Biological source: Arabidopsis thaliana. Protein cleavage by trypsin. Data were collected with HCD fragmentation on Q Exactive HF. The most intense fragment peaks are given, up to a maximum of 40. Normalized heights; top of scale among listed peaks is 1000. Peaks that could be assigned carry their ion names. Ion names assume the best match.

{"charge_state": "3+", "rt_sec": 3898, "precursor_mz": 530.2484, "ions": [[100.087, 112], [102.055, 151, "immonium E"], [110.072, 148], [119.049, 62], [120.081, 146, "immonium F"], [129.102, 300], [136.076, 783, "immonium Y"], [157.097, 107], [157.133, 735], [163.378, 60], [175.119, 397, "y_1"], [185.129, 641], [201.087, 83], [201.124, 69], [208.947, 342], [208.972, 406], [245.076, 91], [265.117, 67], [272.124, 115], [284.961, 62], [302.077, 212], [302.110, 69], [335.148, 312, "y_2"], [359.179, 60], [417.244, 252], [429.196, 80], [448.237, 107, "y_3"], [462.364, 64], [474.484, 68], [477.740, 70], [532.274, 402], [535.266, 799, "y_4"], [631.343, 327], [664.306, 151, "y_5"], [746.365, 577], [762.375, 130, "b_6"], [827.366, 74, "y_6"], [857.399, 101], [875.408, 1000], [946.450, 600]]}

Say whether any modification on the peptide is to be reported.
Yes, the following: carbamidomethylation on C11.

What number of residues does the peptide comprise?
12 residues in total.

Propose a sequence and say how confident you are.
LKEEFDYESLC(cam)R
Assignment confidence: confident
Also possible: -
Another precursor seems to contribute: LAEDVDLER, charge 2, m/z 530.27; its peaks: b_2 185.129, y_3 417.244, b_4 429.196, y_4 532.274, y_5 631.343, y_6 746.365, y_7 875.408, y_8 946.450